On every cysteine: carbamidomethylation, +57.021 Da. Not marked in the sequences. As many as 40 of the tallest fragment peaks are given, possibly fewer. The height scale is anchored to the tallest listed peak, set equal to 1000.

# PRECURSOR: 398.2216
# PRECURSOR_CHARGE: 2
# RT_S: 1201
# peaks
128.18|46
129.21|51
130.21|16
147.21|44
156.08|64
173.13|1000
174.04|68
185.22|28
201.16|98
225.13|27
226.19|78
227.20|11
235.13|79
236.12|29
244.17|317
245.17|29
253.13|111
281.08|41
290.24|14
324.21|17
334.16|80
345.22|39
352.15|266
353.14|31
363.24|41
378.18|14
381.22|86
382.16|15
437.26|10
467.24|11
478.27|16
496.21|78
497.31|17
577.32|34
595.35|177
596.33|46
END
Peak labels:
ion	m/z
a2	173.13
y2	244.17
y5	595.35
b2	201.16
y3	381.22
y2-H2O	226.19
y4	496.21
y1-H2O	129.21
y5 M+1	596.33
y1	147.21
y3-H2O	363.24
y5-H2O	577.32
y4 M+1	497.31
y3 M+1	382.16
Peptide call: SLVDHPK - 99%
PTMs: none
Formula: C35H58N10O11
Theoretical neutral mass: 794.4287 Da
Precursor error: -0.0 ppm
Matched intensity: 67%
Backbone bonds with an ion: 5 of 6
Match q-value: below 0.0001
Species: Mycolicibacterium smegmatis
Observed mass: 794.429 Da

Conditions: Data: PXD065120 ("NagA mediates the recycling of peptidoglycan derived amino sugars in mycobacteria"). The sample was sourced from Mycolicibacterium smegmatis. Cleavage enzyme: trypsin. Instrument: Orbitrap Fusion. Low-resolution MS/MS; allow 0.5 m/z on fragment masses.